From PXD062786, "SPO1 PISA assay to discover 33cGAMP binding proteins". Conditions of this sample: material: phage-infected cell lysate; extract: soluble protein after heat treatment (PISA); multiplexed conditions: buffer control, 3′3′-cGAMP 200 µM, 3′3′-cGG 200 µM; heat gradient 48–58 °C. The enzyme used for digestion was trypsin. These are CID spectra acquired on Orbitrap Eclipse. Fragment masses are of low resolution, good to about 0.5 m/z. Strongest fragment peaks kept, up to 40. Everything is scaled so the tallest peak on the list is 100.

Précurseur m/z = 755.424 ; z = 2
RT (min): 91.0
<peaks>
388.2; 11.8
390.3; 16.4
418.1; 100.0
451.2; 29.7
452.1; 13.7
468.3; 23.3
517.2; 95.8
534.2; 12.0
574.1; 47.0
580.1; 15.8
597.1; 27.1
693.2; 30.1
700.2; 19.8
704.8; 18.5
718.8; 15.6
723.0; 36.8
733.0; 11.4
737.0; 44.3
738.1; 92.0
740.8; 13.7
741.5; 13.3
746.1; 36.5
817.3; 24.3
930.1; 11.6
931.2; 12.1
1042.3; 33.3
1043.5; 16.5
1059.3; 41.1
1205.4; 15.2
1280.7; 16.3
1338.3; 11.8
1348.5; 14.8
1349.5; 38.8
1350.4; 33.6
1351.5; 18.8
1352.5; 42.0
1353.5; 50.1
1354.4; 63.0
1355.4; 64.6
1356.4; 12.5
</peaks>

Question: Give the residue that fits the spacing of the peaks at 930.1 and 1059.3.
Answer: The separation is 129.2, consistent with glutamate (E) at residue mass 129.0.

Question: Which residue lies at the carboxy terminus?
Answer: K, that is, lysine.

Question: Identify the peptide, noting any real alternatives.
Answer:
1) [+304.2071]-YEGYIEK[+304.2071] (prob. 98%)

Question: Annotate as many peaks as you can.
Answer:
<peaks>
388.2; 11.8 n/a
390.3; 16.4 n/a
418.1; 100.0 n/a
451.2; 29.7 y1
452.1; 13.7 n/a
468.3; 23.3 b1
517.2; 95.8 n/a
534.2; 12.0 n/a
574.1; 47.0 n/a
580.1; 15.8 y2
597.1; 27.1 b2
693.2; 30.1 y3
700.2; 19.8 n/a
704.8; 18.5 n/a
718.8; 15.6 n/a
723.0; 36.8 n/a
733.0; 11.4 n/a
737.0; 44.3 n/a
738.1; 92.0 n/a
740.8; 13.7 n/a
741.5; 13.3 n/a
746.1; 36.5 prec-H2O(2+)
817.3; 24.3 b4
930.1; 11.6 b5
931.2; 12.1 n/a
1042.3; 33.3 y6
1043.5; 16.5 y6 iso1
1059.3; 41.1 b6
1205.4; 15.2 n/a
1280.7; 16.3 n/a
1338.3; 11.8 n/a
1348.5; 14.8 n/a
1349.5; 38.8 n/a
1350.4; 33.6 n/a
1351.5; 18.8 n/a
1352.5; 42.0 n/a
1353.5; 50.1 n/a
1354.4; 63.0 n/a
1355.4; 64.6 n/a
1356.4; 12.5 n/a
</peaks>

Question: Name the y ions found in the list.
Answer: y1, y2, y3 and y6.

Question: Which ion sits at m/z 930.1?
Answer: The ion b5 gives the peak at m/z 930.1; it corresponds to the first 5 residues (YEGYI), charge 1+.